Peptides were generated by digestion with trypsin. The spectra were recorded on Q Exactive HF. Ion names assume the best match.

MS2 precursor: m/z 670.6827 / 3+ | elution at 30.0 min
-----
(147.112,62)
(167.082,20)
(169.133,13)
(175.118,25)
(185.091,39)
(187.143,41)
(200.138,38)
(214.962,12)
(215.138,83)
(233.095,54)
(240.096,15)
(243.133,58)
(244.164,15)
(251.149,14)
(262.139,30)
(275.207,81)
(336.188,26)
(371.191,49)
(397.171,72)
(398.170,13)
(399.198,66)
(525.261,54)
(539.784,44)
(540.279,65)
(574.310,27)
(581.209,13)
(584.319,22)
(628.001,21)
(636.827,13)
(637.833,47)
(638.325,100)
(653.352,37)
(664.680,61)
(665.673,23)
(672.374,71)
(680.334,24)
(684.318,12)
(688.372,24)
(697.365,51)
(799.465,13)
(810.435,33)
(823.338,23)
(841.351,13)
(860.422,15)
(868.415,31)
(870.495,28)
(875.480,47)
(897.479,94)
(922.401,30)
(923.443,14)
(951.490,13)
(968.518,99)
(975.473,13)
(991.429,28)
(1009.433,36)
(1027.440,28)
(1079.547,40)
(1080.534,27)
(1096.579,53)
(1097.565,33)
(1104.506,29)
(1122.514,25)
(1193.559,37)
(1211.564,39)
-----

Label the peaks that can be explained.
| m/z | ion |
|---|---|
| 147.112 | y1 +K |
| 275.207 | y2 +K |
| 574.310 | y5 +PSD |
| 336.188 | y6(2+) +P |
| 799.465 | y7 +K |
| 870.495 | y8 +A |
| 875.480 | y17(2+) |
| 841.351 | b8 |
| 1027.440 | b10 +VS |
| 1211.564 | b12 +LA |
| 868.415 | b17(2+) |
| 653.352 | y6-18 |
| 581.209 | b6-18 |
| 823.338 | b8-18 |
| 922.401 | b9-18 |
| 1009.433 | b10-18 |
| 1122.514 | b11-18 |
| 1193.559 | b12-18 |
| 233.095 | a2 |
| 664.680 | p-18(3+) |
| 397.171 | PPSD internal |
| 525.261 | PPSDK internal |

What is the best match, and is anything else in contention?
1. EMGGSHIEVSLAKPPSDKK 99%
Probably mixed in: LEQASLNAIHDK [z=2] - b2 243.133, y2 262.139, b3 371.191, y3 399.198, y8 897.479, y9 968.518